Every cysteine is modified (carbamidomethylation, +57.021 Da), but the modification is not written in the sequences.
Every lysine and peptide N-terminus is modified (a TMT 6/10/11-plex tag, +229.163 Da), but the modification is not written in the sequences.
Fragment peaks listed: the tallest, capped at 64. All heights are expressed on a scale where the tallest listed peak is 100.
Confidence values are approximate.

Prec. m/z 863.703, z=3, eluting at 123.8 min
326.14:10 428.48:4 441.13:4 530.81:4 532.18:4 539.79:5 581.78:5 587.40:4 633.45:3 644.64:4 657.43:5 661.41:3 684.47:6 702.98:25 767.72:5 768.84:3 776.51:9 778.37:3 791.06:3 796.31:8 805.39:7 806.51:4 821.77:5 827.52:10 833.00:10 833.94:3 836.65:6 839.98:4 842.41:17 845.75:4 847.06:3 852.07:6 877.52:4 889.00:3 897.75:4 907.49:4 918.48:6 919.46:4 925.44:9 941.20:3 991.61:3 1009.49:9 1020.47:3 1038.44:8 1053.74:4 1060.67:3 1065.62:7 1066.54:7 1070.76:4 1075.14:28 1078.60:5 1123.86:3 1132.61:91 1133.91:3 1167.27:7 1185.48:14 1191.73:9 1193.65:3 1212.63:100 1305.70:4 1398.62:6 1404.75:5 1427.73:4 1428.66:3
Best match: GWSTSENSLNVM(+15.99)LESHMDCM(+15.99) 0.99
Monoisotopic mass: 2588.0854 Da
Taxon: Homo sapiens
Precursor neutral mass: 2588.087 Da
Residues whose order the peaks leave open: G1-T4, S5-E6
Marked peaks: 326.14 y2, 441.13 y3, 796.31 y6, 925.44 y7, 1038.44 y8, 1185.48 y9, 1398.62 y11, 661.41 b4, 877.52 b6, 991.61 b7, 1078.60 b8, 1191.73 b9, 1305.70 b10, 1404.75 b11, 702.98 b11²⁺, 776.51 b12²⁺, 833.00 b13²⁺, 941.20 b15²⁺, 1009.49 b16²⁺, 1075.14 b17²⁺, 1132.61 b18²⁺, 1212.63 b19²⁺, 778.37 y6-H2O, 1020.47 y8-H2O, 633.45 a4

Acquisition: Sample species: Homo sapiens. Experimental condition: run type: fraction series; strain: Jurkat; material: cells; health: T-cell acute lymphoblastic leukemia cell line; time: 4 hours; tmt channels: vehicle (DMSO) x3, ALV1 1 µM, ALV2 1 µM; fraction: 16. Enzymatic digestion was performed using trypsin. Instrument = Orbitrap Fusion Lumos; fragmentation = CID. MS2 resolution: low (0.5 m/z tolerance).